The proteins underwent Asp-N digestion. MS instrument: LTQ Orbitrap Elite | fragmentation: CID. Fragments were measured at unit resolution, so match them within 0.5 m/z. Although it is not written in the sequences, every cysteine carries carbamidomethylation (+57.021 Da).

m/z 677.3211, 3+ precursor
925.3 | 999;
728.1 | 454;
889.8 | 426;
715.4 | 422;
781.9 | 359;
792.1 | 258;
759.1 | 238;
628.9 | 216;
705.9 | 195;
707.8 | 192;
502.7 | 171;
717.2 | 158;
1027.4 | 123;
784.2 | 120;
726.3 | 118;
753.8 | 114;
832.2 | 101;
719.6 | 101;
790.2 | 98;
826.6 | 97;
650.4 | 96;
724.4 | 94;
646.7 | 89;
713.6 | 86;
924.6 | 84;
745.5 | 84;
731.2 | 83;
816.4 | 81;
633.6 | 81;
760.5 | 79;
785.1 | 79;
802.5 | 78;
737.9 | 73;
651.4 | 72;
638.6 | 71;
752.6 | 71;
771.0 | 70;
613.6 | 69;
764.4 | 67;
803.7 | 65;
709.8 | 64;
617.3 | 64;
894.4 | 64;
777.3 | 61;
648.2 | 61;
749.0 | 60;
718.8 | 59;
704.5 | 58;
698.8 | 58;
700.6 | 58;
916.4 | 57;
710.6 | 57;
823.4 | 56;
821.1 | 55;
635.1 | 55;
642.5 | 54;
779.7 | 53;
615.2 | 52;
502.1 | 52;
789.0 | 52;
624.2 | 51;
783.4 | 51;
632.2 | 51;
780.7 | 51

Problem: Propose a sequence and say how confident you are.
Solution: DQFGKEKAVPEQGFTDAY (prob. 99%)

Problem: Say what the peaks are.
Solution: 502.7 = b9(2+), 707.8 = b13(2+), 728.1 = y13(2+), 784.2 = y7-17, 785.1 = y7-17 13C, 792.1 = y14(2+), 816.4 = b7-17, 832.2 = b15(2+), 889.8 = b16(2+), 925.3 = b17(2+), 1027.4 = y9

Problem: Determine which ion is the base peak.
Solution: The peak at m/z 925.3 is b17(2+): the first 17 residues (DQFGKEKAVPEQGFTDA), charge 2+.